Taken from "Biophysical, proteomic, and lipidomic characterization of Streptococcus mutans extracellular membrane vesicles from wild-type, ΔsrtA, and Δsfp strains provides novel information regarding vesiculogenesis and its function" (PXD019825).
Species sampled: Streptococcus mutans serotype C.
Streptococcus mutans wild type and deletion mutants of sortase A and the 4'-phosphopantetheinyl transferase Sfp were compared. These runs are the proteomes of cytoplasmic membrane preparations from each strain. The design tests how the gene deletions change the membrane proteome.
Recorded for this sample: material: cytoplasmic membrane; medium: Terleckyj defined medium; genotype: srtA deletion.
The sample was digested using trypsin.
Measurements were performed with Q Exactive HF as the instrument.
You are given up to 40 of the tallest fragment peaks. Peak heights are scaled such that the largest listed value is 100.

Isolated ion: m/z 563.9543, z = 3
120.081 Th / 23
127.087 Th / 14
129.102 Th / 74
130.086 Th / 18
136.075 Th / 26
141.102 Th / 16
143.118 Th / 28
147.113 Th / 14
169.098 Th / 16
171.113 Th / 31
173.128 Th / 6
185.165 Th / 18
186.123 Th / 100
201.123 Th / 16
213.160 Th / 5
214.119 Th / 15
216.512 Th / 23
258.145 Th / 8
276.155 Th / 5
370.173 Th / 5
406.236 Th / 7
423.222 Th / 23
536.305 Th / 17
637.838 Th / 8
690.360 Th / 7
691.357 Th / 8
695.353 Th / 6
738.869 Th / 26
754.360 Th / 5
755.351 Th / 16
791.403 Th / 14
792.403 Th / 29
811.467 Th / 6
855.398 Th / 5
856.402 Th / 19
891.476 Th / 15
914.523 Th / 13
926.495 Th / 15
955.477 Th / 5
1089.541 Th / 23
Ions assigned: y1 at 147.113, y2 at 276.155, y3 at 423.222, y4 at 536.305, y6 at 811.467, y6^2+ at 406.236, y7 at 926.495, y8 at 1089.541, y10^2+ at 637.838, y11^2+ at 695.353, y12^2+ at 738.869, b2 at 214.119, y1-18 at 129.102, y1-17 at 130.086, y2-18 at 258.145, a2 at 186.123, F immonium at 120.081, Y immonium at 136.075
Likeliest peptide: NVSDGKYDFKIFEK (confidence 0.99)
Molecular formula: C78H116N18O24
Bonds covered: 10 of 13
Neutral mass: 1688.841 Da
Order not shown by the fragments: N1-V2, G5-K6, F9-K10